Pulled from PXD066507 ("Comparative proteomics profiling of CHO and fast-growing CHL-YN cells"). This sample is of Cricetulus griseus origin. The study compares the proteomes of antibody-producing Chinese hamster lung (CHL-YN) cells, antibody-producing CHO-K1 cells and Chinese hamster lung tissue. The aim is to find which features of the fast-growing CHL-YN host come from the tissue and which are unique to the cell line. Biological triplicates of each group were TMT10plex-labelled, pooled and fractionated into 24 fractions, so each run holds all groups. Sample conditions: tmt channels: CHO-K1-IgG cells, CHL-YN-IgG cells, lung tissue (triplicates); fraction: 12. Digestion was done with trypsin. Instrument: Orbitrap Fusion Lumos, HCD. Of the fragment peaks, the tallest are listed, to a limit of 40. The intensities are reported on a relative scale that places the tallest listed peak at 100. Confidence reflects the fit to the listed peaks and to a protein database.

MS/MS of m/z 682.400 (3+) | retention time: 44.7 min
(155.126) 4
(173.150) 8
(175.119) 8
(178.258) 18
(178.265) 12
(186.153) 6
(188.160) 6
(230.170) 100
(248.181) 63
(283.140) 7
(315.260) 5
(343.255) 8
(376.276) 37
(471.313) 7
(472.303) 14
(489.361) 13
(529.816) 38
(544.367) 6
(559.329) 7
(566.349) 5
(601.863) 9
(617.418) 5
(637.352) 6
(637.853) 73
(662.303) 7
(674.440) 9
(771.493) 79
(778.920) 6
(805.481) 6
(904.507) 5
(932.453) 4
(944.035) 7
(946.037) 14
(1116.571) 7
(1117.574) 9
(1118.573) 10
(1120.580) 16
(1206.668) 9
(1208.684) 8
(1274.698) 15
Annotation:
230.170 → whole tag
283.140 → int(PGQ)
315.260 → a1
343.255 → b1
376.276 → y1
471.313 → b2
472.303 → b4^2
489.361 → y2
529.816 → b5^2
617.418 → y3
637.853 → b7^2
674.440 → y4
771.493 → y5
778.920 → b10^2
1274.698 → b7
Candidate sequences:
1. (tmt)-LQK(tmt)DDTDPGQLK(tmt) (prob. 99%)
PTMs: a TMT 6/10/11-plex tag on the N-terminus, a TMT 6/10/11-plex tag on K3 and a TMT 6/10/11-plex tag on K12 | Formula: C81[13C]12H156N19[15N]3O28 | Explained intensity: 61% | Bonds covered: 9 of 11 | Protein: Origin recognition complex subunit 5 (Orc5, Q4U3P9) | Protein positions: 281-292 | Species: Cricetulus griseus